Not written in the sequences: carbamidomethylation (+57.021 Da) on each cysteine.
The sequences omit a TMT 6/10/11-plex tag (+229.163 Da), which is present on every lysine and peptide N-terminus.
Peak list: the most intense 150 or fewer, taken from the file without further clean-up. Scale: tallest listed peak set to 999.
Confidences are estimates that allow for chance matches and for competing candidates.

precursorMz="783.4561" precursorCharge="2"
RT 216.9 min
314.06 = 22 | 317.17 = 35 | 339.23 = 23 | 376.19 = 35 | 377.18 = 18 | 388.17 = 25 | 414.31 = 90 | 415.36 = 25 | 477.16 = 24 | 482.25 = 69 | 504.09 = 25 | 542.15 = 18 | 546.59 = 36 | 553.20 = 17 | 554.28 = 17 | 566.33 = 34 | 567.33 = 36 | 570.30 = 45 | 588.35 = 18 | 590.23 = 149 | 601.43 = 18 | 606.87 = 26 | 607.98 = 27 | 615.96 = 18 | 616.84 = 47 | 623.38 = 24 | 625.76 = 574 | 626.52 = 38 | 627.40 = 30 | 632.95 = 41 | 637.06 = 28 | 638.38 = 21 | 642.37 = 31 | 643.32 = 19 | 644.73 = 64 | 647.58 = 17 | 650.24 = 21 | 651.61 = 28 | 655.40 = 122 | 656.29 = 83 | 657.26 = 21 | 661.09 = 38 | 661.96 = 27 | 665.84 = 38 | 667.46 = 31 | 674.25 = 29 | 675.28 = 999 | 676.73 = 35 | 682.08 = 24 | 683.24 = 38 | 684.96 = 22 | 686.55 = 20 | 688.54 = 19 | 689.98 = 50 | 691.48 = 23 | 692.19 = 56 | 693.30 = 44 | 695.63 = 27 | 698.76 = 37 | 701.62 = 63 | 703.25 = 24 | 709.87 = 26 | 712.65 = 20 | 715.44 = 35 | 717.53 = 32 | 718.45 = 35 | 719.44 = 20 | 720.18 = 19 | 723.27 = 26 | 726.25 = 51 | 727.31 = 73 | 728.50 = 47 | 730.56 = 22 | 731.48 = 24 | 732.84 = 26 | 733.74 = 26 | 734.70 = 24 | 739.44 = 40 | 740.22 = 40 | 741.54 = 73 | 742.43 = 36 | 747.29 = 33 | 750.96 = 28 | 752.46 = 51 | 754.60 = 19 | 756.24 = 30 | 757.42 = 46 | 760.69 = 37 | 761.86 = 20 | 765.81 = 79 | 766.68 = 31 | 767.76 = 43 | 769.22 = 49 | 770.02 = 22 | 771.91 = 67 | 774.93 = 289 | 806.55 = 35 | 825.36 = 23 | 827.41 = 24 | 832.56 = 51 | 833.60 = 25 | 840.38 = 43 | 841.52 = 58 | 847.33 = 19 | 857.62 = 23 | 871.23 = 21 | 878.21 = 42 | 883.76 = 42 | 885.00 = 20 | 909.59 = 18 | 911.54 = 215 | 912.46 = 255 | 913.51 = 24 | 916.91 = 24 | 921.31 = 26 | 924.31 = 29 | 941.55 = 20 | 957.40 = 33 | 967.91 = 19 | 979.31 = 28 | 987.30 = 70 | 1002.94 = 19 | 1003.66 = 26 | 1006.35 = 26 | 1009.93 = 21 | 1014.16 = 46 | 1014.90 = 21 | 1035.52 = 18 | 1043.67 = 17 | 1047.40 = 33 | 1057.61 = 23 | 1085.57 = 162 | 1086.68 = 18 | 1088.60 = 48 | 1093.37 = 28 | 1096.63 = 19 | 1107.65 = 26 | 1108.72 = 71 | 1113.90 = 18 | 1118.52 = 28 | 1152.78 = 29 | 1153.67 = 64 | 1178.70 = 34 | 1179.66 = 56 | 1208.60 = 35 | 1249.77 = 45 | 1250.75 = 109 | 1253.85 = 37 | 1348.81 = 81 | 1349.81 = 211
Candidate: AIPDLTAPVAAVQA
P(correct): 90%
Other contenders: n/a
Modified residues: only the fixed ones
Chemical formula: C68[13C]4H121N16[15N]O21
Share of listed intensity explained: 10%
Bond coverage: 7 of 13
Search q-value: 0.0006
Protein match: Vinculin (Vcl, P85972)
Residues: 36-49
Termini: one end was not made by the enzyme
Order not shown by the fragments: A1-I2, P3-L5, T6-A7, P8-V9, Q13-A14
Assigned peaks: 317.17 y3; 388.17 y4; 414.31 b2; 415.36 b2 M+1; 655.40 y7; 739.44 b5; 827.41 y9; 911.54 b7; 1107.65 b9; 1178.70 b10; 1249.77 b11; 1348.81 b12

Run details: Biological source: Rattus norvegicus. Conditions of this sample: strain: Han Wistar (RjHan:WI); time: 12 weeks on diet; diet: CDAA and CSAA animals mixed in one TMT plex. Enzymatic digestion was performed using trypsin. Spectra were acquired by CID fragmentation; the instrument was Orbitrap Fusion Lumos. Low-resolution MS/MS; allow 0.5 m/z on fragment masses.